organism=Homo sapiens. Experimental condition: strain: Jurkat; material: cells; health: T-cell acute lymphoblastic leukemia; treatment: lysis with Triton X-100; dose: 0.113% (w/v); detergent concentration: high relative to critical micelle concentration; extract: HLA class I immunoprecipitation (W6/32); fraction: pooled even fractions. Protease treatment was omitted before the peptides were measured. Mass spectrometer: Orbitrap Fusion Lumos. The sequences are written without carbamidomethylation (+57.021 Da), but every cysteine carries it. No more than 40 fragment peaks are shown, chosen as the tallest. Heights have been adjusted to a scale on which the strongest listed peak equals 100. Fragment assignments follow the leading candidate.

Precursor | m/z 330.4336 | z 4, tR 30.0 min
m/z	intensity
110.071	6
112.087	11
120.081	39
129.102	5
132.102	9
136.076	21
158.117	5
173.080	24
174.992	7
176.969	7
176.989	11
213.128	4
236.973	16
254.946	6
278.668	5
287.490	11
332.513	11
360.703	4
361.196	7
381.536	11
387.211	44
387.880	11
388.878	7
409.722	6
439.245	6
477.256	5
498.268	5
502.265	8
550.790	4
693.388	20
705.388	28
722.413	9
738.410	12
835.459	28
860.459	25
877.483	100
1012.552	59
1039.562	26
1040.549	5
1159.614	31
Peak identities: 110.071 H immonium | 112.087 R-NH3 immonium | 120.081 F immonium | 132.102 y1 | 136.076 Y immonium | 361.196 b6^2 | 439.245 b7^2 | 860.459 b7-NH3 | 877.483 b7 | 1012.552 a8 | 1040.549 b8
Sequence: RPRSSHRYFL, probability 90%
Precursor mass error: -0.1 ppm
Explained intensity: 44%
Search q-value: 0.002
Protein's organism: Homo sapiens
Order not shown by the fragments: R1-H6